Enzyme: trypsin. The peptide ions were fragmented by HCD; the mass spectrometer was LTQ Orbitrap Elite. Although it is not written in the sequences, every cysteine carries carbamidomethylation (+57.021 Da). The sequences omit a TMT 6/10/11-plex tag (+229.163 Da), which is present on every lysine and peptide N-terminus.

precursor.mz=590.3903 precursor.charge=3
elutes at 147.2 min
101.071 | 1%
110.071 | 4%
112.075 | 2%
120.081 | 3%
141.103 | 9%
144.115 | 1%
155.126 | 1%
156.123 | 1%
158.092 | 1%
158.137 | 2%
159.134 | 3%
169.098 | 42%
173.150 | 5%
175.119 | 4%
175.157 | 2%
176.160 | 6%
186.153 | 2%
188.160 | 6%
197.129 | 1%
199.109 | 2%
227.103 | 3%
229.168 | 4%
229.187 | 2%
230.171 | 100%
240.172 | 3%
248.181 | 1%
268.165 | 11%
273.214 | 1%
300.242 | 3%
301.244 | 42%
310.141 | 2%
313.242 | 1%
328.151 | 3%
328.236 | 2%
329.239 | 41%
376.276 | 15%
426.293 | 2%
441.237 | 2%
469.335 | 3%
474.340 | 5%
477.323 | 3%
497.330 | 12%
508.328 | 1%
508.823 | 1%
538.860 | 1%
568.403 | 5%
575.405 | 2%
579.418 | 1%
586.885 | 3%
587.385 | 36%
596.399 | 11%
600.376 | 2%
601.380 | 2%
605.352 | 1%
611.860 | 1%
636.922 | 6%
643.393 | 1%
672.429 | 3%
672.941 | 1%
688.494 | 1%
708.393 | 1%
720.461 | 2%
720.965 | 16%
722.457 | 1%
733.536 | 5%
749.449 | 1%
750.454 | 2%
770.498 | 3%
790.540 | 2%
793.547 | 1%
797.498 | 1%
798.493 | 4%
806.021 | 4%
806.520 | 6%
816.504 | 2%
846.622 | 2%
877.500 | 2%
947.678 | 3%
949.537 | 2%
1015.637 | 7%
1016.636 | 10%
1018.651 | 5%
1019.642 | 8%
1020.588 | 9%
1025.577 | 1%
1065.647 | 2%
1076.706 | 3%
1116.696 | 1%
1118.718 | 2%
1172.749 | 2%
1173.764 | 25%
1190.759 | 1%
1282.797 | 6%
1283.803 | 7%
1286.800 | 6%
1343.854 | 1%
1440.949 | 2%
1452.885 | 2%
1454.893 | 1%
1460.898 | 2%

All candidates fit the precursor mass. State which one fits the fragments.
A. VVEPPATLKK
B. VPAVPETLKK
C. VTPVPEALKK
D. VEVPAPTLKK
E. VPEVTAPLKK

B, namely VPAVPETLKK.

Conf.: 99%
Peaks accounted for: 376.276: y1 +K, 733.536: y2 +K, 846.622: y3 +L, 474.340: y4^2 +T, 1076.706: y5 +E, 538.860: y5^2, 1173.764: y6 +P, 587.385: y6^2, 636.922: y7^2 +V, 720.965: y9^2 +PA, 329.239: b1 +V, 426.293: b2 +P, 497.330: b3 +A, 596.399: b4 +V, 301.244: a1, 469.335: a3, 568.403: a4, 268.165: internal PAV, 310.141: internal PET-H2O, 328.151: internal PET, 441.237: internal PETL, 798.493: internal PETLK, 230.171: tag ion